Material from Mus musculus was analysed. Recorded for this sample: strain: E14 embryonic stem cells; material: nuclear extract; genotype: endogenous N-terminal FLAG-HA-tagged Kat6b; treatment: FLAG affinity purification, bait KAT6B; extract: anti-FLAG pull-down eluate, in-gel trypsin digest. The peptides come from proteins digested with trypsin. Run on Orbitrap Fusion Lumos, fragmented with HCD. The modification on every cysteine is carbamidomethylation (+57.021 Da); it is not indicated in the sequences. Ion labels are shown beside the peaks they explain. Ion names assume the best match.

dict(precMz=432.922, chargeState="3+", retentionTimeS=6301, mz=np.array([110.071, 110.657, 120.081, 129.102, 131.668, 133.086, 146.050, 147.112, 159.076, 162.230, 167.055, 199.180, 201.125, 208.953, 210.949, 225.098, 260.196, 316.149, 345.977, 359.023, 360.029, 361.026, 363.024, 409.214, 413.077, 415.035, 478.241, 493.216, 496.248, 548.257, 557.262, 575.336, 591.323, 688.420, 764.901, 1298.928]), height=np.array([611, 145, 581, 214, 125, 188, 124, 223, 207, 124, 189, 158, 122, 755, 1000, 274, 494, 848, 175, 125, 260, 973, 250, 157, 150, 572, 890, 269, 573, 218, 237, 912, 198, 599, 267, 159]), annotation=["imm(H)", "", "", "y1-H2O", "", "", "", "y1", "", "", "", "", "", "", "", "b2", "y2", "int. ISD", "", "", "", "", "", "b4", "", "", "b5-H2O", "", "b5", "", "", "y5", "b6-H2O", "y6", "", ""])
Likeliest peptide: HSALSLISDILK
Confidence: 99%
Close rivals: none found
Monoisotopic mass: 1295.7449 Da
Intensity explained: 45%
Bonds covered: 7 of 11
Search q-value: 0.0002
Protein: Nucleolar pre-ribosomal-associated protein 1 (Urb1, Q571H0)
Taxon: Mus musculus
Measured neutral mass: 1295.744 Da
Order not shown by the fragments: H1-S2, A3-L4, S8-I10